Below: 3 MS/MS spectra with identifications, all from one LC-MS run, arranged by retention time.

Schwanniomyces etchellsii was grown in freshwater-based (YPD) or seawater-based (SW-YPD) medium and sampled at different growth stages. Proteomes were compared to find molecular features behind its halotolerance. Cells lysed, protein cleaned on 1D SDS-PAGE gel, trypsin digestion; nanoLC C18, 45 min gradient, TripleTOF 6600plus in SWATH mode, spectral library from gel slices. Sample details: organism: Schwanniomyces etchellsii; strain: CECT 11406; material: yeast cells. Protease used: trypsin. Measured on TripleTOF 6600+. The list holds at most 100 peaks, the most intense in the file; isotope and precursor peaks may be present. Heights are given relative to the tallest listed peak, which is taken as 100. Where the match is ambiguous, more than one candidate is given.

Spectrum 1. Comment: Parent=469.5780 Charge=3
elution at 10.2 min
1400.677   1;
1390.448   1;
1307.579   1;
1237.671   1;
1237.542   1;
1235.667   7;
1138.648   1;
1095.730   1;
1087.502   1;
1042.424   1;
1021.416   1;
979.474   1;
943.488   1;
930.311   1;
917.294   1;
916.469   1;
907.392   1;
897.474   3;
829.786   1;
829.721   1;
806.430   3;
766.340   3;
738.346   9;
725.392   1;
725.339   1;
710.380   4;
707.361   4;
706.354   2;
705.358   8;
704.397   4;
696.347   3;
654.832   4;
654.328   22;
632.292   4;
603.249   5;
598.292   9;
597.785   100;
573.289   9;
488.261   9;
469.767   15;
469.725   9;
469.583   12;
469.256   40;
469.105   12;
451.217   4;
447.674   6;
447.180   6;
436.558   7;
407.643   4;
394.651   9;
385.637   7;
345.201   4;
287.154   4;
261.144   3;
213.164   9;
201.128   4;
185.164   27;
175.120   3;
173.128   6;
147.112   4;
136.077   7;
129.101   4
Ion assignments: 175.120 y1 +R, 573.289 y5, 979.474 y8 +YDK, 597.785 y11++ +GSA, 654.328 y12++ +L, 185.164 a2, 136.077 imm Y, 598.292 y11++ isotope, 654.832 y12++ isotope
Interpretation: VLGSAYDKHFGGR - fairly high

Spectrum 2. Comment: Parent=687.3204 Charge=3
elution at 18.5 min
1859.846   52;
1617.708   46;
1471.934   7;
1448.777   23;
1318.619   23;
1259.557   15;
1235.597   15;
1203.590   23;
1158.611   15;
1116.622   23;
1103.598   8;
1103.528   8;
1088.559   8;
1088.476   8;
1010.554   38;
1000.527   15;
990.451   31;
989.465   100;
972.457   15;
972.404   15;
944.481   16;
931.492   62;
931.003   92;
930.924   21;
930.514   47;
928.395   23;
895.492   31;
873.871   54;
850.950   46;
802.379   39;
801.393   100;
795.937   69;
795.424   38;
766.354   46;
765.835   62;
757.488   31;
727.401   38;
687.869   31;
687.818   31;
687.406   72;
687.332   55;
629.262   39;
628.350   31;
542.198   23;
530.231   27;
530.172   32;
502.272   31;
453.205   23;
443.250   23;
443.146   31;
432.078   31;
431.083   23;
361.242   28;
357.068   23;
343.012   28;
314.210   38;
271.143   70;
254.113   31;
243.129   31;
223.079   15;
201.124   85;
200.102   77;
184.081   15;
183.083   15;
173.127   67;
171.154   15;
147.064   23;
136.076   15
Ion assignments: 502.272 y4, 801.393 y7 +PSD, 989.465 y9 +ST, 765.835 y14++, 1617.708 y15 +S, 873.871 y16++ +E, 1859.846 y17 +L, 201.124 b2 +SL, 314.210 b3 +L, 443.250 b4 +E, 972.404 b9, 1259.557 b12 +VST, 243.129 y4-NH3++, 972.457 y9-NH3, 173.127 a2
Interpretation: SLLESPDDDVSTPSDAHFK - fairly high

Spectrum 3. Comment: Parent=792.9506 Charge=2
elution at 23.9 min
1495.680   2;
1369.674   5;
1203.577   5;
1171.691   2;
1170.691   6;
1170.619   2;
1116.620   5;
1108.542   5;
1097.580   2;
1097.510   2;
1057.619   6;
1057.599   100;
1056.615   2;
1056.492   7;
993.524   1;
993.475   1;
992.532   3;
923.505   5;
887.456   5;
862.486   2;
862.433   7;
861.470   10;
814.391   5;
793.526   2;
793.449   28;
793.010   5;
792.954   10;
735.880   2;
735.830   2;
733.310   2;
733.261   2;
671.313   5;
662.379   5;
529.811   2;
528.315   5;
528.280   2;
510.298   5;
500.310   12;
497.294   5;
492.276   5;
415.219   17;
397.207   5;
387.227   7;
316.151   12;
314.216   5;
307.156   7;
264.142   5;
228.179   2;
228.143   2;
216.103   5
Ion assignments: 662.379 y6, 861.470 y8 +AQ, 1057.599 y10 +PV, 1170.691 y11 +I, 316.151 b3 +LSD, 415.219 b4 +V, 923.505 b9, 397.207 b4-H2O, 510.298 b5-H2O, 992.532 b10-H2O, 792.954 precursor++, 1171.691 y11 isotope
Interpretation: LSDVIPVAQSVTISR - fairly high